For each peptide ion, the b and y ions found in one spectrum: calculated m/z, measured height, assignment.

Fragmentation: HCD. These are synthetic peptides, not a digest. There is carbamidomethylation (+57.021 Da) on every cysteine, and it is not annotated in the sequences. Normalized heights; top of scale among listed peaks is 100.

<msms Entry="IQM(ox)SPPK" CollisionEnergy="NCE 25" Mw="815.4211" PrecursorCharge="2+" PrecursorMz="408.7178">
<masses>147.113 242.150 244.166 341.218 352.176 389.185 428.250 575.286 703.344</masses>
<heights>12 47 12 46 38 7 26 100 56</heights>
<assignment>"y1" "b2" "y2" "y3" "y6++" "b3" "y4" "y5" "y6"</assignment>
</msms>

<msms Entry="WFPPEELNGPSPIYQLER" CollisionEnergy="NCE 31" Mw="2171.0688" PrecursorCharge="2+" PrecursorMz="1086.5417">
<masses>175.119 304.162 334.155 417.246 545.304 708.367 871.441 918.504 919.968 1005.536 1102.589 1159.611 1273.654 1386.738 1515.780 1741.875 1838.928</masses>
<heights>4 1 5 2 2 4 5 6 100 1 8 12 10 5 2 3 1</heights>
<assignment>"y1" "y2" "b2" "y3" "y4" "y5" "y15++" "y7" "y16++" "y8" "y9" "y10" "y11" "y12" "y13" "y15" "y16"</assignment>
</msms>

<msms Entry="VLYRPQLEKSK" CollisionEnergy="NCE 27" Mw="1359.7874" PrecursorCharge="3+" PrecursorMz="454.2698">
<masses>213.160 234.145 362.240 493.293 574.825 631.367 829.478</masses>
<heights>6 3 1 3 100 45 2</heights>
<assignment>"b2" "y2" "y3" "y8++" "y9++" "y10++" "y7"</assignment>
</msms>

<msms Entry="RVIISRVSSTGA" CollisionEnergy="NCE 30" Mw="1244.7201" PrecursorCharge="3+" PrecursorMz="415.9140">
<masses>147.076 248.124 363.243 369.261 412.777 456.293 499.809 545.317 550.333 578.844</masses>
<heights>55 4 10 5 4 21 24 4 45 100</heights>
<assignment>"y2" "y3" "b6++" "b3" "b7++" "b8++" "b9++" "y11++" "b10++" "b11++"</assignment>
</msms>

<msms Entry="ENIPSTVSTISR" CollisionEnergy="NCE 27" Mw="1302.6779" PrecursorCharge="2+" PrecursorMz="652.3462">
<masses>175.119 244.093 262.151 357.177 474.261 476.283 530.803 563.315 662.383 763.431 850.463 947.516 1060.600</masses>
<heights>1 46 2 7 27 2 4 10 5 6 9 100 3</heights>
<assignment>"y1" "b2" "y2" "b3" "y9++" "y4" "y10++" "y5" "y6" "y7" "y8" "y9" "y10"</assignment>
</msms>

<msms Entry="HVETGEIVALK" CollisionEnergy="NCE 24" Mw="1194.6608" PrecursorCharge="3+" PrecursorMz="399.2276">
<masses>147.113 215.655 237.135 260.197 272.197 331.234 366.177 430.302 524.246 543.386 653.289 672.429 729.451 766.373</masses>
<heights>21 11 19 21 12 52 3 100 5 38 10 5 2 2</heights>
<assignment>"y1" "y4++" "b2" "y2" "y5++" "y3" "b3" "y4" "b5" "y5" "b6" "y6" "y7" "b7"</assignment>
</msms>

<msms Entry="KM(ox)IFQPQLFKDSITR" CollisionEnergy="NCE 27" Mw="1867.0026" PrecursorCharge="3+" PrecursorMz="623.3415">
<masses>276.138 476.283 591.310 602.838 664.349 719.405 740.401 796.929 866.473 870.461 889.460 979.557 1204.668</masses>
<heights>9 9 27 45 27 27 27 55 27 100 9 18 18</heights>
<assignment>"b2" "y4" "y5" "y10++" "b5" "y6" "y12++" "b13++" "y7" "y14++" "b7" "y8" "y10"</assignment>
</msms>

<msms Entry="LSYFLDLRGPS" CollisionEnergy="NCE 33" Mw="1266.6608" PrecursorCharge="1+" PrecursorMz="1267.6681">
<masses>201.123 203.103 260.124 364.187 416.225 511.255 529.309 624.339 644.336 739.366 757.420 904.489 1008.551 1065.573 1067.552 1162.625</masses>
<heights>2 3 5 6 7 5 100 2 4 6 1 2 14 3 2 2</heights>
<assignment>"b2" "y2" "y3" "b3" "y4" "b4" "y5" "b5" "y6" "b6" "y7" "y8" "b8" "b9" "y9" "b10"</assignment>
</msms>

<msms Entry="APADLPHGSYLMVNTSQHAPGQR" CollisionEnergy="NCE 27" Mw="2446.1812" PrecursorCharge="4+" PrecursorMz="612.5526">
<masses>169.097 175.119 240.134 333.178 351.682 355.161 380.193 397.207 423.709 440.723 457.252 468.245 480.246 491.247 505.241 528.289 548.268 561.783 565.298 597.802 627.303 628.304 640.640 660.655 663.323 664.320 665.348 676.837 698.350 702.357 719.865 733.858 736.692 760.371 784.382 792.722 793.406 801.396 844.912 873.423 880.438 941.952 960.457 981.486 990.479 1009.474 1095.529 1122.558 1253.598</masses>
<heights>28 3 5 9 6 4 3 6 5 3 36 2 1 9 6 16 18 6 1 22 5 10 6 28 29 8 14 2 14 1 14 1 24 100 1 30 36 8 6 47 4 3 1 3 8 3 3 3 2</heights>
<assignment>"b2" "y1" "b3" "y6++" "b7++" "b4" "b8++" "y7++" "b9++" "y8++" "y4" "b5" "y13+++" "y9++" "b10++" "y5" "y10++" "b11++" "b6" "y11++" "b12++" "y17+++" "b18+++" "y18+++" "y12++" "b19+++" "y6" "b13++" "y19+++" "b7" "y13++" "b14++" "y20+++" "y21+++" "b15++" "y22+++" "y7" "y14++" "y15++" "y16++" "y8" "y17++" "b18++" "y9" "y18++" "b10" "y10" "b11" "b12"</assignment>
</msms>

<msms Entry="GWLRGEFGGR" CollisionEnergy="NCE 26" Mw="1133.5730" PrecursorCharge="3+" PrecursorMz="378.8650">
<masses>175.119 244.108 289.162 389.701 436.230 446.243 539.283 622.294 699.357</masses>
<heights>2 9 6 8 5 100 1 5 3</heights>
<assignment>"y1" "b2" "y3" "y7++" "y4" "y8++" "y9++" "y6" "b6"</assignment>
</msms>

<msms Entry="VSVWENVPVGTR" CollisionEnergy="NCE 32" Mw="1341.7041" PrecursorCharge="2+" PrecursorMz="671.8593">
<masses>175.119 187.108 276.167 333.188 432.257 472.255 529.309 601.298 628.378 715.341 742.421 814.409 871.463 1057.542 1156.611 1243.643</masses>
<heights>5 15 1 9 3 6 100 3 16 4 54 3 66 62 7 6</heights>
<assignment>"y1" "b2" "y2" "y3" "y4" "b4" "y5" "b5" "y6" "b6" "y7" "b7" "y8" "y9" "y10" "y11"</assignment>
</msms>

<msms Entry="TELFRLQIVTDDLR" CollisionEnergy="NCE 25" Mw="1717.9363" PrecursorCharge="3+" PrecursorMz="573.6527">
<masses>231.098 288.203 310.156 344.182 359.690 403.230 444.751 501.293 518.257 550.827 614.854 619.305 647.351 688.388 718.373 744.930 760.435 809.452 831.457 888.494 1001.578</masses>
<heights>33 13 2 4 2 2 9 8 4 2 5 25 1 30 14 100 1 9 6 8 7</heights>
<assignment>"b2" "y2" "y5++" "b3" "y6++" "y3" "b7++" "b8++" "y4" "b9++" "y10++" "y5" "b5" "y11++" "y6" "y12++" "b6" "y13++" "y7" "b7" "b8"</assignment>
</msms>